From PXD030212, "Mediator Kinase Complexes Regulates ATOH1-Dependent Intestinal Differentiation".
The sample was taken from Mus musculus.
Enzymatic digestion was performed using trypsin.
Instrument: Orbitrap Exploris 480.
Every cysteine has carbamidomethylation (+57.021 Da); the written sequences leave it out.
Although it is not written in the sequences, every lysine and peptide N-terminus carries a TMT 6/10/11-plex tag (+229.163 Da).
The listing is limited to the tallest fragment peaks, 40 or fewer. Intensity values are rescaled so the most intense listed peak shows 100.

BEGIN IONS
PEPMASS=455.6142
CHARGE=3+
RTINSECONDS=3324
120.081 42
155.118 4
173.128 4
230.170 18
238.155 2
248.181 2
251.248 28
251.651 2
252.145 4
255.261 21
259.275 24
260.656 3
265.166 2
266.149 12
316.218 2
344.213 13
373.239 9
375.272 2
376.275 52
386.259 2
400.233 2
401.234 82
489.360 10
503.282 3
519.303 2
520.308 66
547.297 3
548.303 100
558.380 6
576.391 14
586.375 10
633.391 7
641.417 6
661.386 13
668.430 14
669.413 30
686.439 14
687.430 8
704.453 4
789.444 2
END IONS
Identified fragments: {"y1 +K": 376.275, "y2 +L": 489.360, "y3 +S": 576.391, "y4 +Q": 704.453, "b1 +N": 344.213, "b2 +G": 401.234, "b3 +F": 548.303, "b4 +I": 661.386, "b5 +Q": 789.444, "y3-H2O": 558.380, "y4-H2O": 686.439, "y4-NH3": 687.430, "a1": 316.218, "a2": 373.239, "a3": 520.308, "a4": 633.391, "imm. F": 120.081, "whole tag": 230.170}
Peptide call: NGFIQSLK
Reliability: 99%
Competing matches: none in contention
Mass error: -1.6 ppm | Explained intensity: 72% | Bonds covered: 7 of 7 | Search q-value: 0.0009 | Protein: Immunoglobulin G-binding protein A (spa, P38507) | Protein's organism: Staphylococcus aureus | Order not fixed by the main ion series: none